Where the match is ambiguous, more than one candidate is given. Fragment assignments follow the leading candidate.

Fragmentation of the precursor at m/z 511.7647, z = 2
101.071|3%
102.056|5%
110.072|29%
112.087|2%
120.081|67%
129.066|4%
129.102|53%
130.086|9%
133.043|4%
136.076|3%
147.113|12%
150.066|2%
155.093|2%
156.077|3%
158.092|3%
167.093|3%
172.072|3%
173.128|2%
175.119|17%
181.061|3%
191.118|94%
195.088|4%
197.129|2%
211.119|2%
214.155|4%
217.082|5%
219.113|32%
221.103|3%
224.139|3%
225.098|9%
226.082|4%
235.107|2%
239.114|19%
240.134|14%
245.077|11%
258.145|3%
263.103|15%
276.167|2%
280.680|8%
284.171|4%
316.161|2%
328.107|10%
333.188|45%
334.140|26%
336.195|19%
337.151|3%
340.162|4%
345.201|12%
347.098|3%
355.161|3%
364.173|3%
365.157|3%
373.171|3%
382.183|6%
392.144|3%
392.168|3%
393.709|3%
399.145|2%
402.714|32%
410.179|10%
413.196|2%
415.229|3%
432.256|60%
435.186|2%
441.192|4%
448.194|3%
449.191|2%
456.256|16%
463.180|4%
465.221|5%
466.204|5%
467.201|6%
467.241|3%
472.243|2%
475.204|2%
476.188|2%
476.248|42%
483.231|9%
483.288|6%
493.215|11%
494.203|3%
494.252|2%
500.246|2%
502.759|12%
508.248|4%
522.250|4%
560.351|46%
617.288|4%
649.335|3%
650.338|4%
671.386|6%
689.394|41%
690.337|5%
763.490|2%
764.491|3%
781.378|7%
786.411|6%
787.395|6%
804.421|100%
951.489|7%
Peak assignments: 175.119 is y1, 456.256 is y4, 650.338 is y6, 781.378 is y7, 158.092 is y1-NH3, 382.183 is y7-H2O(2+), 224.139 is b2-H2O, 101.071 is a1, 214.155 is a2, 345.201 is a3, 502.759 is prec-H2O(2+), 110.072 is immonium H, 112.087 is immonium R-NH3
Hits:
1. QLMGHPPSR: outside chance

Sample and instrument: enzyme=trypsin. The instrument in this experiment was Q Exactive HF-X.